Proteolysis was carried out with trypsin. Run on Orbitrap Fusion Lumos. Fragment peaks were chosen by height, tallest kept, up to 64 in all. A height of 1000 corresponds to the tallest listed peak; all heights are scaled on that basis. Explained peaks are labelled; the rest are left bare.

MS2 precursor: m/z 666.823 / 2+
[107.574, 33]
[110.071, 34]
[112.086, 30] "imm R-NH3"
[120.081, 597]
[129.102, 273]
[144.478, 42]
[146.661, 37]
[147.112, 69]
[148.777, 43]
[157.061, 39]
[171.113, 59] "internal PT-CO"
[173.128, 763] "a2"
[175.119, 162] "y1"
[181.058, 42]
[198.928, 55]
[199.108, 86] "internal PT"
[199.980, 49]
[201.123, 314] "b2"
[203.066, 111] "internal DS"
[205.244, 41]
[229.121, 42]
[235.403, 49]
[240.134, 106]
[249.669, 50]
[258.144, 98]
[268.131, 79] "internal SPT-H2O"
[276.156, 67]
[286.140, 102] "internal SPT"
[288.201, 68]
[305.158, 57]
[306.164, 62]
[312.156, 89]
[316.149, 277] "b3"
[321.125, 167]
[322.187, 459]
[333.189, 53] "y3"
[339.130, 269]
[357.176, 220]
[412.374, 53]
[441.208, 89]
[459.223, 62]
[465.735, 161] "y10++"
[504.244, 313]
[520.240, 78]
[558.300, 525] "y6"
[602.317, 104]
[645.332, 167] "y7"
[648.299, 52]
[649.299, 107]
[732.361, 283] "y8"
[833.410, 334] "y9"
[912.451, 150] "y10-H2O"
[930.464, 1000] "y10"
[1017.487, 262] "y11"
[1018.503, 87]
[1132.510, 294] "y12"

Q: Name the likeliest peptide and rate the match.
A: SLDSPTSSPGAGTR (secure)

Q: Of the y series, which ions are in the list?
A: y1, y3, y6, y7, y8, y9, y10, y11 and y12.